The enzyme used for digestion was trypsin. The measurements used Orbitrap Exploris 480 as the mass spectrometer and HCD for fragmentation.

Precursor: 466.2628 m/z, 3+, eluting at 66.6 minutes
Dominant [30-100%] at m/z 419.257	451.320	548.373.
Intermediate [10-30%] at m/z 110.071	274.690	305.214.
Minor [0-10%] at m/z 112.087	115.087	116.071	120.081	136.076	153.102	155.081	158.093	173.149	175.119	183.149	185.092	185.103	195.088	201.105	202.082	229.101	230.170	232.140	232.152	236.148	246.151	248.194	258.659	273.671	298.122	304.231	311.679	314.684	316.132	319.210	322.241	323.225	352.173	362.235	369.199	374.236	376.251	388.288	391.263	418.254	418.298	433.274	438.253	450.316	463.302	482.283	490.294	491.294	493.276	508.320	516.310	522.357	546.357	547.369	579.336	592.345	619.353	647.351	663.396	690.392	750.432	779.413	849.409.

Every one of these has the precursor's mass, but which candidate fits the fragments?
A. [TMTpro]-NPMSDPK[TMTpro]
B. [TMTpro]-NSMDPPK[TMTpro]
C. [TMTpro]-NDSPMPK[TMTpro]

Answer: A
b and y ion matches: 9 for A, 5 for B and 5 for C.

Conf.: secure, 99%
Fragment annotation: 201.11 is PM-CO internal | 229.10 is PM internal | 274.69 is y2++ | 298.12 is PMS-H2O internal | 305.21 is intact tag | 316.13 is PMS internal | 391.26 is a1 | 419.26 is b1 | 451.32 is y1 | 516.31 is b2 | 548.37 is y2 | 619.35 is a3 | 647.35 is b3 | 663.40 is y3 | 750.43 is y4 | 849.41 is b5